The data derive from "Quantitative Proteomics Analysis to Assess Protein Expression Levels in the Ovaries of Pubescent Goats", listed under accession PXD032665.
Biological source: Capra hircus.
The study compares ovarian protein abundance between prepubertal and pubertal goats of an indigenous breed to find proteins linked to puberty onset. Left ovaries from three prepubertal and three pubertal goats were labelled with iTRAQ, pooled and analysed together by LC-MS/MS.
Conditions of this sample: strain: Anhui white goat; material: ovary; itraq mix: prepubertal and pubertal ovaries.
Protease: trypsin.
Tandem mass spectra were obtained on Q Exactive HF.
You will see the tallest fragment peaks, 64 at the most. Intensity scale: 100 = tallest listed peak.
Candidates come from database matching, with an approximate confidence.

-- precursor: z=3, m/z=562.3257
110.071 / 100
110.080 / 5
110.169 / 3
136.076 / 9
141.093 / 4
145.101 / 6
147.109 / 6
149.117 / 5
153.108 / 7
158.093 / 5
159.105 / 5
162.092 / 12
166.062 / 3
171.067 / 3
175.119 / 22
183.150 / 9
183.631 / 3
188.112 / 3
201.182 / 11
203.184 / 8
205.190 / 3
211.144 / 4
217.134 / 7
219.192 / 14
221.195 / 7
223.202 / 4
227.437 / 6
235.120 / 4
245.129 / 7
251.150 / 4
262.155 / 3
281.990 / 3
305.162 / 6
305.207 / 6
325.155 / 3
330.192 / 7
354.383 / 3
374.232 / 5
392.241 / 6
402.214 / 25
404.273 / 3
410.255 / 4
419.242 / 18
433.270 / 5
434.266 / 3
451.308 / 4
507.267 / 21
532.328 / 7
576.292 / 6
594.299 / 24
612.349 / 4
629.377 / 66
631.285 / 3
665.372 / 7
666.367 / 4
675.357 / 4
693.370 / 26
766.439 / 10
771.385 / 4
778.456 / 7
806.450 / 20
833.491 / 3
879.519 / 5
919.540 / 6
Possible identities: {"[iTRAQ8plex]-SN[Deamidated]SVLLHPLPFR": "99%"}
Modifications: an iTRAQ 8-plex tag on the N-terminus and deamidation on N2
Matched intensity: 69%
Bonds covered: 10 of 11
Neutral mass: 1683.955 Da
Order not shown by the fragments: P10-F11
What each peak is: 110.071 (immonium H) | 629.377 (y5) | 693.370 (b4) | 402.214 (y3-NH3) | 594.299 (b3) | 175.119 (y1) | 507.267 (b2) | 806.450 (b5) | 419.242 (y3) | 766.439 (y6) | 183.150 (PL-CO internal) | 245.129 (PF internal) | 778.456 (a5) | 665.372 (a4) | 532.328 (y4) | 217.134 (PF-CO internal) | 919.540 (b6) | 392.241 (b1) | 305.162 (y2-NH3) | 576.292 (b3-H2O) | 158.093 (y1-NH3) | 879.519 (y7) | 251.150 (LH internal) | 235.120 (HP internal) | 211.144 (PL internal) | 675.357 (b4-H2O) | 612.349 (y5-NH3)